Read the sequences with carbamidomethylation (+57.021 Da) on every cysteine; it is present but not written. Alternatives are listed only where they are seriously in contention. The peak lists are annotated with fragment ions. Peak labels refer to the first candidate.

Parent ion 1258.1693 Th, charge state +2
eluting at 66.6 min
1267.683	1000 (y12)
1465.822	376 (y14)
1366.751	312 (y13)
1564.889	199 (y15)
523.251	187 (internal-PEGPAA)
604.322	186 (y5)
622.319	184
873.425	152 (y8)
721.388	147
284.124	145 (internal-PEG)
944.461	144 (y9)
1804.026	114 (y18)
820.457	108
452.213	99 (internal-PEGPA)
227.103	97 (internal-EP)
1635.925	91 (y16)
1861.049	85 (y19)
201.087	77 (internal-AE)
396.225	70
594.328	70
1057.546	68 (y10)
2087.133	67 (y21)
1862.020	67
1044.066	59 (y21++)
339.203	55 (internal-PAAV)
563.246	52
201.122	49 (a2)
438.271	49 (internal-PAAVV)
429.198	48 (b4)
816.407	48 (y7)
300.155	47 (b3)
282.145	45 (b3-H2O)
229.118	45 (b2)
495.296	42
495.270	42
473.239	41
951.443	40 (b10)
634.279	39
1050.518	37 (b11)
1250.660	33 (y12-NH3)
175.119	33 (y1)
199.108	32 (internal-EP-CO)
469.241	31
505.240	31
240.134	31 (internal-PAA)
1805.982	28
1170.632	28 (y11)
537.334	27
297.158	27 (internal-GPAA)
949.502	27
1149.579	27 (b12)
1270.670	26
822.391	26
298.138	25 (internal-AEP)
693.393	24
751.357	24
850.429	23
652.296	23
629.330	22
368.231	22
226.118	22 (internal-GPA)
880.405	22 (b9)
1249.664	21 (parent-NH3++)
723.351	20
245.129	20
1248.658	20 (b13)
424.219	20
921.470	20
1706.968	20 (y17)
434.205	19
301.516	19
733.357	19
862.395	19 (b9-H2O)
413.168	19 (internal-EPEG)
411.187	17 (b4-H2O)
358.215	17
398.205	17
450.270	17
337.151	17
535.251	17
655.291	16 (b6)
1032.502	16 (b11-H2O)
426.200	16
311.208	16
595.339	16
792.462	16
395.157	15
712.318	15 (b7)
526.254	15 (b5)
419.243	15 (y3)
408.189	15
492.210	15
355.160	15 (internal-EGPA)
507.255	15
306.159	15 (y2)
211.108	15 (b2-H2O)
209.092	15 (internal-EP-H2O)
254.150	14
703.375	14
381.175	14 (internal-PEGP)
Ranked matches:
* EVAEPEGPAAVVVPLLAGPDNALMR, 99%
Molecular formula: C111H183N29O35S
Calculated mass: 2514.3152 Da
Bond coverage: 21 of 24
Organism: Streptomyces peucetius
Neutral mass: 2514.324 Da
Residues the ladder does not order: E1-V2, P19-D20, N21-A22

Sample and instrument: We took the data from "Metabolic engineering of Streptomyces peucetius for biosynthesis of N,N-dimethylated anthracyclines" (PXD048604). The sample was prepared from Streptomyces peucetius subsp. caesius. The proteins had been digested by trypsin. Mass spectrometer Q Exactive HF, fragmentation HCD.